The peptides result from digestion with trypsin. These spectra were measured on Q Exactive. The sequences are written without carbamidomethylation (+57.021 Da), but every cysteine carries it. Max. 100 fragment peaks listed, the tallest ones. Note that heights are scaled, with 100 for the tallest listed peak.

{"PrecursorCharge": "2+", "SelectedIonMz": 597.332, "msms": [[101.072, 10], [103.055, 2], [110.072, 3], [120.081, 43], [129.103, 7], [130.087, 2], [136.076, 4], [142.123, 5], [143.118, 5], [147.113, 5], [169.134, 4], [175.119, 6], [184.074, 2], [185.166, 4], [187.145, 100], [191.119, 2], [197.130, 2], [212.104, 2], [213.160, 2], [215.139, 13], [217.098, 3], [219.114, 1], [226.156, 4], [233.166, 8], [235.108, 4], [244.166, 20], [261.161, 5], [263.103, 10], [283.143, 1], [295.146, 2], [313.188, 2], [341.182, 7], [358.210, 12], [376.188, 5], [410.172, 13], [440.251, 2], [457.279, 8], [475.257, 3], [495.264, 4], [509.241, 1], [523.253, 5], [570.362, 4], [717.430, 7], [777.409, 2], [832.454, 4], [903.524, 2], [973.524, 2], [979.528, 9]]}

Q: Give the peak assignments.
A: 187.145 [a2] | 120.081 [imm F] | 244.166 [y2] | 410.172 [int(FDF)] | 215.139 [b2] | 358.210 [y3] | 263.103 [int(FD)] | 979.528 [y8] | 457.279 [y4] | 233.166 [int(IF-CO)] | 129.103 [y1-H2O] | 341.182 [y3-NH3] | 717.430 [y6] | 376.188 [int(IFD)] | 261.161 [int(IF)] | 147.113 [y1] | 523.253 [int(IFDF)] | 570.362 [y5] | 832.454 [y7] | 185.166 [int(IV-CO)] | 235.108 [int(FD-CO)] | 226.156 [y2-H2O] | 475.257 [int(DFIV)] | 213.160 [int(IV)] | 212.104 [int(NP)] | 440.251 [y4-NH3] | 197.130 [b2-H2O] | 130.087 [y1-NH3]

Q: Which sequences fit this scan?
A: TIFDFIVNPK
Assignment confidence: firm, 99%

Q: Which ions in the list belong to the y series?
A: y1, y2, y3, y4, y5, y6, y7 and y8.